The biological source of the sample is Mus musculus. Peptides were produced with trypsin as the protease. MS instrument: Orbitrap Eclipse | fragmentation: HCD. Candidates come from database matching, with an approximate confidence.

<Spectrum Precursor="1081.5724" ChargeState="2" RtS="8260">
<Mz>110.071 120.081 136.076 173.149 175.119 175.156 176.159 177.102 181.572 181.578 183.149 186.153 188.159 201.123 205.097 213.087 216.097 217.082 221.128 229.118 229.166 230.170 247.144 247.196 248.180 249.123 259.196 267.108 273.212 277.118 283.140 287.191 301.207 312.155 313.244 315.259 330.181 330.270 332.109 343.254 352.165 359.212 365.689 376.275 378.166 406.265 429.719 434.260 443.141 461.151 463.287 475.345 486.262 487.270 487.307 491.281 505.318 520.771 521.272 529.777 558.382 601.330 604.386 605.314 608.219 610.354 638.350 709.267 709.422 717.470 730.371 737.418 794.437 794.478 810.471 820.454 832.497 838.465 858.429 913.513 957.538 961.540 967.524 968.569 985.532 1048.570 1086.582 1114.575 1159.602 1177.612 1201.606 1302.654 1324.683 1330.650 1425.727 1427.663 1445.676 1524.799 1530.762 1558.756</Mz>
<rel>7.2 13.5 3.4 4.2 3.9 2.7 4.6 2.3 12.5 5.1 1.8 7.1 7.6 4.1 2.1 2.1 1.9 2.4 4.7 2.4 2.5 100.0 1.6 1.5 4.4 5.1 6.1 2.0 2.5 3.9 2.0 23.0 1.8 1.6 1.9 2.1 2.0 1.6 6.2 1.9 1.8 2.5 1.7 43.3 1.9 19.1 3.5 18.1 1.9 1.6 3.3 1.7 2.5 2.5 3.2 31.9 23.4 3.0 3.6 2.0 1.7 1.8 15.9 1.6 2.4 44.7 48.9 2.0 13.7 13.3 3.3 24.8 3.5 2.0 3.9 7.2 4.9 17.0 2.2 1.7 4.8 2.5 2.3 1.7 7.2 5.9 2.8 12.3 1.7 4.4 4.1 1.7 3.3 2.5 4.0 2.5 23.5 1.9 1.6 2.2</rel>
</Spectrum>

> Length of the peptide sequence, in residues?
Residues: 15.

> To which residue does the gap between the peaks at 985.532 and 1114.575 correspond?
The observed gap, 129.043, agrees with the residue mass of glutamate (E), 129.043.

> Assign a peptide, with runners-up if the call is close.
1) (tmt)-GFGFVTFESEDIVEK(tmt) (0.99)

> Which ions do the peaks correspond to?
230.170 intact tag | 638.350 b4 | 610.354 a4 | 376.275 y1 | 491.281 b3 | 737.418 b5 | 1445.676 b11 | 505.318 y2 | 287.191 b1 | 406.265 a2 | 434.260 b2 | 838.465 b6 | 604.386 y3 | 709.422 a5 | 120.081 imm. F | 717.470 y4 | 1114.575 b8 | 820.454 b6-H2O | 985.532 b7 | 332.109 int. SED | 259.196 a1 | 1048.570 y7 | 249.123 int. TF | 832.497 y5 | 957.538 a7 | 221.128 int. TF-CO | 1177.612 y8 | 201.123 int. VT | 1201.606 b9 | 1425.727 y10 | 810.471 a6 | 277.118 int. FE | 1324.683 y9 | 463.287 a3 | 487.307 y2-H2O | 1086.582 a8 | 961.540 y6 | 1427.663 b11-H2O | 1330.650 b10 | 217.082 int. ES | 229.118 int. DI | 177.102 int. FG-CO | 967.524 b7-H2O | 1558.756 b12 | 205.097 int. FG | 378.166 int. TFE | 1524.799 y11 | 352.165 int. FGF | 1302.654 a10 | 1159.602 y8-H2O | 1530.762 a12 | 461.151 int. ESED | 247.144 int. FV

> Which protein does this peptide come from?
RNA-binding protein Musashi homolog 1 (Msi1, Q61474), residues 151 to 165.

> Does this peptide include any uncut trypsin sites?
None.

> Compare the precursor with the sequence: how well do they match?
m/z (calc) = 1081.5747; error = -2.1 ppm.